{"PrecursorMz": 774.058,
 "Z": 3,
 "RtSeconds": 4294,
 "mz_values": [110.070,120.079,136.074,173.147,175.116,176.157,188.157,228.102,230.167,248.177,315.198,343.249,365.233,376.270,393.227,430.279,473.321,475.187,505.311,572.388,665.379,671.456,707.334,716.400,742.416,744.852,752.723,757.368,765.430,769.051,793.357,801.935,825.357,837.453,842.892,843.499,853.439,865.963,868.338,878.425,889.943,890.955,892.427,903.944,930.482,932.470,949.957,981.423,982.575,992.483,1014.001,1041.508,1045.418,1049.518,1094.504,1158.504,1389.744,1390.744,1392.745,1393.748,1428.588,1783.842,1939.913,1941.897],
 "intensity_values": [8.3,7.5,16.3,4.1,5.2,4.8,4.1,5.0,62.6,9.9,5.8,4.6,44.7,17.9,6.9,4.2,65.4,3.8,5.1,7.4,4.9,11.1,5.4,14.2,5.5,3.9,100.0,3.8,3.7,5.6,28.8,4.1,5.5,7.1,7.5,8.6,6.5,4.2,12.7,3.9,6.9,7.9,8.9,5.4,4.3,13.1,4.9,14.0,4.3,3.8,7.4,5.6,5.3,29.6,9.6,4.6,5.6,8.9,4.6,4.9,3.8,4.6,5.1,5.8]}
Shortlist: no reliable match

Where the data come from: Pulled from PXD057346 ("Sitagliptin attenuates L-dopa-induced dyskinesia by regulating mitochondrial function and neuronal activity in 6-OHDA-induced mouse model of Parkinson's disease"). The sample was sourced from Mus musculus. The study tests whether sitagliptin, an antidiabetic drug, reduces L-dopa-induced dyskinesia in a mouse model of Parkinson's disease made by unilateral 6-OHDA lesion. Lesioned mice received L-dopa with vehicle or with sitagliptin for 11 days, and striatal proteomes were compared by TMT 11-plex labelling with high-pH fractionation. Experimental condition: run type: fraction series; material: striatum; mixed conditions: vehicle + L-dopa and sitagliptin + L-dopa; fraction: fraction 07. Cleavage enzyme: trypsin. The instrument in this experiment was Orbitrap Exploris 240; ions were fragmented by HCD.